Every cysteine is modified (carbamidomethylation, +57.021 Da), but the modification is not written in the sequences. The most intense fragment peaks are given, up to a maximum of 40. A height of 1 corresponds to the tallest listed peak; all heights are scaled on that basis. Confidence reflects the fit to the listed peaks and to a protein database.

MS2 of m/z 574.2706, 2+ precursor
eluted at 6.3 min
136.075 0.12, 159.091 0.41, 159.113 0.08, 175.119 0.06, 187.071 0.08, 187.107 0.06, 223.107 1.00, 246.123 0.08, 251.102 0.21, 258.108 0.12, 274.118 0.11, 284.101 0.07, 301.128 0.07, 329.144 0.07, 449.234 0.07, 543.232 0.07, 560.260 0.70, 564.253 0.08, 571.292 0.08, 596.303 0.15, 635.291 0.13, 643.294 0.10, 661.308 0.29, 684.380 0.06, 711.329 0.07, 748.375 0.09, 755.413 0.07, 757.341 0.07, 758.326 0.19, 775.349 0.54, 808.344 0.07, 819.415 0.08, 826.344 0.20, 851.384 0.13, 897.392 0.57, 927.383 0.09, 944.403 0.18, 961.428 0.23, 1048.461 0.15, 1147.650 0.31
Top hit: VSWNTPQCR
Posterior probability: 99%
Modified residues: only the fixed ones
Chemical formula: C48H74N16O15S
Theoretical neutral mass: 1146.5240 Da
Bond coverage: 6 of 8
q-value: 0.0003
Fragment annotation: 159.091 = imm. W, 159.113 = a2, 175.119 = y1, 187.107 = b2, 246.123 = SW-28 internal, 274.118 = SW internal, 301.128 = WN internal, 543.232 = y4-17, 560.260 = y4, 643.294 = y5-18, 661.308 = y5, 757.341 = y6-18, 758.326 = y6-17, 775.349 = y6, 944.403 = y7-17, 961.428 = y7, 1048.461 = y8

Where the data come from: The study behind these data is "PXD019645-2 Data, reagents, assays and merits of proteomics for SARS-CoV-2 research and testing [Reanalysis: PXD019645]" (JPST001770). The protease used was trypsin. The data come from Orbitrap Fusion Lumos.